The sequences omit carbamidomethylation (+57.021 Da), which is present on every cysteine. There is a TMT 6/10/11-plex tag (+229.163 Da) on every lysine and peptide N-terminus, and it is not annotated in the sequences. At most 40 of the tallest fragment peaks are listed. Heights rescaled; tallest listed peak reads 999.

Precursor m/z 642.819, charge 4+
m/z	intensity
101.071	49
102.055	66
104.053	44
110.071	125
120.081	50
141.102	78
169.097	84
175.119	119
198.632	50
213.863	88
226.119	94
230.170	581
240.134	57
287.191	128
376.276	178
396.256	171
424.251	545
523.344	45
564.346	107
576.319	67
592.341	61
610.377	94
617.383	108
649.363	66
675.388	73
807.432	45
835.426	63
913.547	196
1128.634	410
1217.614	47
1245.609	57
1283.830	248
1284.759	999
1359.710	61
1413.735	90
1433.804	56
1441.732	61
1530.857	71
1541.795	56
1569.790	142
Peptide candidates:
1. GHPAGGEENMTETDAFYKR (fairly high, 90%)
Modified residues: only the fixed ones; Formula: C105[13C]8H172N28[15N]2O36S; Monoisotopic mass: 2567.2480 Da; Explained intensity: 44%; Protein match: Caspase-6 (CASP6, P55212); Residues: 10-28; Species: Homo sapiens
What each peak is:
101.071	49	none
102.055	66	immonium E
104.053	44	immonium M
110.071	125	immonium H
120.081	50	immonium F
141.102	78	none
169.097	84	none
175.119	119	y1
198.632	50	none
213.863	88	none
226.119	94	int PAG
230.170	581	intact tag
240.134	57	none
287.191	128	b1
376.276	178	none
396.256	171	a2
424.251	545	b2
523.344	45	none
564.346	107	a4
576.319	67	none
592.341	61	b4
610.377	94	none
617.383	108	none
649.363	66	b5
675.388	73	none
807.432	45	a7
835.426	63	b7
913.547	196	y5
1128.634	410	none
1217.614	47	none
1245.609	57	none
1283.830	248	none
1284.759	999	none
1359.710	61	y9
1413.735	90	none
1433.804	56	none
1441.732	61	none
1530.857	71	none
1541.795	56	none
1569.790	142	none

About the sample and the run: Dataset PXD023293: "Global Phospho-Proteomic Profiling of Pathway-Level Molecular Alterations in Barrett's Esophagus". Organism(s): Homo sapiens. Sample conditions: material: esophageal biopsy; multiplexed: Barrett's esophagus, paired adjacent normal and non-Barrett's control biopsies. Digestion enzyme: trypsin. Note that the instrument was Q Exactive HF-X. These are deconvoluted peaks, so an ion of higher charge, the precursor included, can appear at its 1+ m/z.